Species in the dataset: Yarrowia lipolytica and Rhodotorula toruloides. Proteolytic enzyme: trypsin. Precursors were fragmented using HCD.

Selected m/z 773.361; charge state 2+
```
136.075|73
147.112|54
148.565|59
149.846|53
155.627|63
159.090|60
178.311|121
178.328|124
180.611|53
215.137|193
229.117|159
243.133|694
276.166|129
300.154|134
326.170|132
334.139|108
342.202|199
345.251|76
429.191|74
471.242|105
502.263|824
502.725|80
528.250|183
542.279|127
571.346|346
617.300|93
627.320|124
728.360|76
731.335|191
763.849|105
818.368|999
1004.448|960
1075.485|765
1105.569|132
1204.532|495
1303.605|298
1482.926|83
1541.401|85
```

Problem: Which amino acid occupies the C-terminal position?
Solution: R, arginine.

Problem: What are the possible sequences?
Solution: LEVEAWSNDPETR, probability 99%

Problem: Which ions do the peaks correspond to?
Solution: 159.090 immonium W | 215.137 a2 | 229.117 int(EV) | 243.133 b2 | 276.166 y2 | 300.154 int(VEA) | 342.202 b3 | 471.242 b4 | 502.263 y4 | 502.725 y8^2 | 542.279 b5 | 617.300 y5 | 728.360 b6 | 731.335 y6 | 818.368 y7 | 1004.448 y8 | 1075.485 y9 | 1204.532 y10 | 1303.605 y11

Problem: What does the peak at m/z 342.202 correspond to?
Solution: The ion b3 gives the peak at m/z 342.202; it corresponds to the first 3 residues (LEV), charge 1+.

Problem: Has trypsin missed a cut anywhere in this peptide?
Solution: None were missed.

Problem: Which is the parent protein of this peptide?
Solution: Phosphatidylethanolamine-binding protein PEBP (AAT19DRAFT_8718, A0A2T0AI50, Rhodotorula toruloides), residues 125 to 137 (shared; other genes: 3).